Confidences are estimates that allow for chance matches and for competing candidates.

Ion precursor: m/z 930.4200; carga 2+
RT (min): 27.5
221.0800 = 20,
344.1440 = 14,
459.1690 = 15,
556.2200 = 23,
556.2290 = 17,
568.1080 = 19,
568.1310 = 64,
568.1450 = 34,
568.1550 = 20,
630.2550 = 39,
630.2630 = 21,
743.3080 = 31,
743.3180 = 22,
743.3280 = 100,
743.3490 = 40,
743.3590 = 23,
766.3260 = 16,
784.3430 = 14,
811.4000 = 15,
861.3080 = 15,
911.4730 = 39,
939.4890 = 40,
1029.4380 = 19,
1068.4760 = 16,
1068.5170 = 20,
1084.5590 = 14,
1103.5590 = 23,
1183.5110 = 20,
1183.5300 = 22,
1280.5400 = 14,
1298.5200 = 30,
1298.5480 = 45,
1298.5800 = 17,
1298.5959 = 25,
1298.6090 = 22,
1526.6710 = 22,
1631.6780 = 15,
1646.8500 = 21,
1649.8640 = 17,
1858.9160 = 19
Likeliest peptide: DGRDGELPVEDDIDLSD, 0.99
Monoisotopic mass: 1858.8068 Da
Error: +10.0 ppm
Bond coverage: 8 of 16
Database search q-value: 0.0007
Taxon: Homo sapiens
Measured neutral mass: 1858.825 Da
Order not fixed by the main ion series: D1-E6, P8-V9, I13-D14, S16-D17
Peak identities:
b_7+ 743.3280
b_12+ 1298.5480
b_9+ 939.4890
a_9+ 911.4730
b_6+ 630.2550
b_11+ 1183.5300
b_14+ 1526.6710
y_2+ 221.0800
internal PVEDD 556.2290
b_10+ 1068.4760
internal VEDD 459.1690
b_15-H2O++ 811.4000
internal VED 344.1440
b_12-H2O+ 1280.5400

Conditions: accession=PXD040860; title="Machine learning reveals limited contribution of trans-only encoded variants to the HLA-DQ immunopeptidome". Sample organism: Homo sapiens. Sample details: run type: fraction series; strain: IHW09063; material: HLA-homozygous B lymphoblastoid cells; medium: RPMI with 15% fetal bovine serum and sodium pyruvate; extract: HLA-DQ-bound peptides (SPVL3 antibody affinity eluate); fraction: RP-HPLC fraction 21. The peptides were measured without protease digestion. What were the spectra measured on? TripleTOF 5600.